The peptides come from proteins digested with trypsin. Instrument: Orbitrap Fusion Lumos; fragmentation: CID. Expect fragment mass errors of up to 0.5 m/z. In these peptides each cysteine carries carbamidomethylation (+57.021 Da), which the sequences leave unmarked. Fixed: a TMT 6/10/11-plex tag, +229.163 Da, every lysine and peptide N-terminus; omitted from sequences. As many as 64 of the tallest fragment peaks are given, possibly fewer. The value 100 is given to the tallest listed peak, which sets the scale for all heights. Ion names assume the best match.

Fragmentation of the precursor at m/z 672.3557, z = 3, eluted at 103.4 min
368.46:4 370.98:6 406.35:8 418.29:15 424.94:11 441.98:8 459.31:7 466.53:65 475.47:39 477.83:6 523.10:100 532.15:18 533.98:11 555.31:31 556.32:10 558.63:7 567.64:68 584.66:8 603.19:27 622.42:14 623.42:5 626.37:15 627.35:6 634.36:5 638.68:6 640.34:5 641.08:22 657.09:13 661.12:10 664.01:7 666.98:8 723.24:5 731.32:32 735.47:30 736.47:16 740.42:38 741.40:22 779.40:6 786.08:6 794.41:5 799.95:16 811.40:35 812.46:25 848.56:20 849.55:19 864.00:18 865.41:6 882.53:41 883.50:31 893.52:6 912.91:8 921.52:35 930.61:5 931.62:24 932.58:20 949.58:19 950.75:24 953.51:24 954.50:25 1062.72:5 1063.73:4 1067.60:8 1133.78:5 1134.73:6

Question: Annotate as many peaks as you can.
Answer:
* 370.98 = y6^2
* 406.35 = y7^2
* 418.29 = y3
* 424.94 = b5^2
* 441.98 = y8^2
* 459.31 = b2
* 475.47 = b6^2
* 533.98 = y10^2
* 555.31 = y4
* 556.32 = y4 M+1
* 567.64 = b8^2
* 584.66 = y11^2
* 603.19 = b9^2
* 622.42 = b3
* 623.42 = b3 M+1
* 626.37 = y5
* 627.35 = y5 M+1
* 641.08 = y12^2
* 731.32 = b12^2
* 735.47 = b4
* 736.47 = b4 M+1
* 740.42 = y6
* 741.40 = y6 M+1
* 794.41 = y7-17
* 811.40 = y7
* 848.56 = b5
* 865.41 = y8-17
* 882.53 = y8
* 931.62 = b6-18
* 949.58 = b6
* 953.51 = y9
* 1062.72 = b7
* 1063.73 = b7 M+1
* 1133.78 = b8

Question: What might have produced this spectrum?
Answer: NDYLLTLAAANAHQDR, 99%

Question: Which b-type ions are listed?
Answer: b2, b3, b4, b5, b6, b7, b8, b9 and b12.

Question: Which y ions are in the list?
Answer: y3, y4, y5, y6, y7, y8, y9, y10, y11 and y12.

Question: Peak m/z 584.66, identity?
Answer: m/z 584.66 is y11^2: the last 11 residues (TLAAANAHQDR), charge 2+.

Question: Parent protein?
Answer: F-BAR and double SH3 domains protein 2 (FCHSD2, O94868), residues 209 to 224.